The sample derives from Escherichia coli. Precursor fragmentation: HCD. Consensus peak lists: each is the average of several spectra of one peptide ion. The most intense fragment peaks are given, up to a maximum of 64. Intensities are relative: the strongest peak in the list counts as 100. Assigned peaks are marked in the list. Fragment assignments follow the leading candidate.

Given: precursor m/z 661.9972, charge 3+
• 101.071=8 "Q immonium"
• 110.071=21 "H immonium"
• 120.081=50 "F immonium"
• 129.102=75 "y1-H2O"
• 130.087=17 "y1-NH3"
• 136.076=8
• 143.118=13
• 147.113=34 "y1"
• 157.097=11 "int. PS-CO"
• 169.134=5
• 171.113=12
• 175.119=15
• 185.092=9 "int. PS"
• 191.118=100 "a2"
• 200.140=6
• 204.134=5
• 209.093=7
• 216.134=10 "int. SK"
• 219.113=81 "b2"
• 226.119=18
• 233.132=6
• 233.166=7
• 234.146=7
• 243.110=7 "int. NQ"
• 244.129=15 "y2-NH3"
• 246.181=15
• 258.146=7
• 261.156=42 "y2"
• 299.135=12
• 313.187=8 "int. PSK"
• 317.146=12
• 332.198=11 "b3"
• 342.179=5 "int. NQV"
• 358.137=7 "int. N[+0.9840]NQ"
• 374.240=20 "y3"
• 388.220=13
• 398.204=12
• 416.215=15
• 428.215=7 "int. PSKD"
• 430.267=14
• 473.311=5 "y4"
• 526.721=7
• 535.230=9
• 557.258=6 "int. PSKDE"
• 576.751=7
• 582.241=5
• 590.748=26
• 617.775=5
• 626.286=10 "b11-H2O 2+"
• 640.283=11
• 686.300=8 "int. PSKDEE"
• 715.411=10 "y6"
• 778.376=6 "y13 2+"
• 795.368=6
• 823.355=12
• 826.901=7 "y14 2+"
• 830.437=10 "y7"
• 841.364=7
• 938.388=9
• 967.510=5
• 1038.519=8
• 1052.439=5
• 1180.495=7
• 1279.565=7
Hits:
1. AFIPSKDEEHN[+0.9840]NQVLNK	0.95
2. AFIPSKDEEHNN[+0.9840]QVLNK	0.05
The doubt is over which residue is modified.
Modifications: deamidation on N11; Intensity explained: 64%; Bonds covered: 9 of 16; Order not fixed by the main ion series: A1-F2, S5-H10, N12-Q13